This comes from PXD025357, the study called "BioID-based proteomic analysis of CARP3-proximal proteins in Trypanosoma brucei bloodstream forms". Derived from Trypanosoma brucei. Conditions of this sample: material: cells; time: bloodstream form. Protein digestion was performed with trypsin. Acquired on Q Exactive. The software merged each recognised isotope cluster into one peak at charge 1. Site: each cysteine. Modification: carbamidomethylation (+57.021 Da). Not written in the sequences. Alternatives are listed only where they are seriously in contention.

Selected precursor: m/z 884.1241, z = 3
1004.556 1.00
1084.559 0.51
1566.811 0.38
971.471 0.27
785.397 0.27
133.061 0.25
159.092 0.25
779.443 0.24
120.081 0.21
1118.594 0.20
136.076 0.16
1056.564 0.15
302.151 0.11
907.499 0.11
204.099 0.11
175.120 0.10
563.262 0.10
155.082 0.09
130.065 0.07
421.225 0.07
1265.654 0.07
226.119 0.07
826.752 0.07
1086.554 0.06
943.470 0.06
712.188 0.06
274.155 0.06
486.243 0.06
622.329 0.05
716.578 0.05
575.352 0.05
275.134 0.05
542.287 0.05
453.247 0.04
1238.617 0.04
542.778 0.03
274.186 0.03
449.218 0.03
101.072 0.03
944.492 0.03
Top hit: N[Deamidated]GRPPVYWLPGFFNPQGFLTSVR
Confidence: strong, 90%
PTMs: deamidation on N1
Elemental formula: C127H180N32O31
Observed mass: 2649.350 Da
Order not shown by the fragments: N1-V6, P10-G11, G17-F18, L19-S21
Assigned peaks:
y1	175.120
y2	274.186
y5	575.352
y7	779.443
y8	907.499
y9	1004.556
y10	1118.594
y11	1265.654
y14	1566.811
b6	622.329
b7	785.397
b8	971.471
b8^2	486.243
b9	1084.559
b9^2	542.778
b11	1238.617
b19-17^2	1086.554
a9	1056.564
int(PG)	155.082
int(PQ)	226.119
int(PGF)	302.151
int(VYW)	449.218
int(PGFFN)	563.262
imm Q	101.072
imm F	120.081
imm Y	136.076
imm W	159.092